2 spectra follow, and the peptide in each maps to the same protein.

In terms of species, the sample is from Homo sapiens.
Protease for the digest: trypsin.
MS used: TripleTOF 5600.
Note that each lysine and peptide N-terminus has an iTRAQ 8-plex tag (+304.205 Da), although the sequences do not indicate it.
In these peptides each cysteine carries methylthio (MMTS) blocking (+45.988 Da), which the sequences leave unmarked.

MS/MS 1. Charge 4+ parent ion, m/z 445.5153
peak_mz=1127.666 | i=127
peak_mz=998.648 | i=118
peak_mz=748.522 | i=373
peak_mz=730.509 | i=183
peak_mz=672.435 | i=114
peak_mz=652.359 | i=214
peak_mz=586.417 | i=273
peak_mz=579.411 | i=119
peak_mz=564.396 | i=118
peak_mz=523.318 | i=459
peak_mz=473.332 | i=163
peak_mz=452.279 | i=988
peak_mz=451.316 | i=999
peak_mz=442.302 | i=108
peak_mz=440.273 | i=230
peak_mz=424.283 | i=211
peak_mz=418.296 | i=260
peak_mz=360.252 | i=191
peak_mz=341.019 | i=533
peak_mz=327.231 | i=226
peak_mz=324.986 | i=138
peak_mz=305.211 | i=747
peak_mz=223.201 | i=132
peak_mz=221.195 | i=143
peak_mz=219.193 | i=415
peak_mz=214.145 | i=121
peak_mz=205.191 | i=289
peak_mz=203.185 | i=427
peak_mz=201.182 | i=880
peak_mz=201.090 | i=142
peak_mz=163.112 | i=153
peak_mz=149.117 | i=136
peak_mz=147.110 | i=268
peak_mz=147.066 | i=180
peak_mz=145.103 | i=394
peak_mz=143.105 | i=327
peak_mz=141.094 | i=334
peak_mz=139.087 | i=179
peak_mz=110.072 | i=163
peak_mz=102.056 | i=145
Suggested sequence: FAEEDKK
Estimated probability: 99%
Not ruled out: nothing close
Fragment annotation: 451.316 [y1]; 452.279 [b1]; 305.211 [tag ion]; 523.318 [b2]; 652.359 [b3]; 424.283 [a1]; 102.056 [Imm-E]; 998.648 [y3]

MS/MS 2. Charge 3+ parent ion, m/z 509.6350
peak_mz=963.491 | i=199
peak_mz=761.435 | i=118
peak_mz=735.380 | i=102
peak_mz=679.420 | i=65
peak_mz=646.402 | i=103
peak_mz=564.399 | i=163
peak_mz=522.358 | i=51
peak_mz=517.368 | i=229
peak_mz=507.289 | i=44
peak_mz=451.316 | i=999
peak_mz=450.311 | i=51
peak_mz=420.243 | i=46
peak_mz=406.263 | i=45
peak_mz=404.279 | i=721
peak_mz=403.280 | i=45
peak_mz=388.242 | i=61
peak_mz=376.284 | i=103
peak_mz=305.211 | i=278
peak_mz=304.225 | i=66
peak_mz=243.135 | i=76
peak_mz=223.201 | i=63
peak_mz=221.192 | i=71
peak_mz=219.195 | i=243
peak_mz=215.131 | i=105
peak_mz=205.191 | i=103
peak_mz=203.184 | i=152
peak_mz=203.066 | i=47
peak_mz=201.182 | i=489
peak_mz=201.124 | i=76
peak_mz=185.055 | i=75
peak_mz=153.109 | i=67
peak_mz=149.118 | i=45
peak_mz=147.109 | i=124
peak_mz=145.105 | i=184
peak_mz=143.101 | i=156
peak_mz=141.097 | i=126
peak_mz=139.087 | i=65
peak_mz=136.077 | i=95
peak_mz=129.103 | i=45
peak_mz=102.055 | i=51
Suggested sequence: VLEDSDLK
Estimated probability: 99%
Not ruled out: nothing close
Fragment annotation: 451.316 [y1]; 404.279 [b1]; 305.211 [tag ion]; 517.368 [b2]; 963.491 [b6]; 564.399 [y2]; 761.435 [b4]; 646.402 [b3]; 376.284 [a1]; 243.135 [internal-LE]; 185.055 [internal-DS-H2O]; 679.420 [y3]; 102.055 [Imm-E]; 203.066 [internal-DS]

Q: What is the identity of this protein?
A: Endoplasmic reticulum chaperone BiP (HSPA5, P11021).

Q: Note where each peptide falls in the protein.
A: VLEDSDLK (345-352), FAEEDKK (548-554).

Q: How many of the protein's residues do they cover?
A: The covered part amounts to 15 of 654 residues (2%).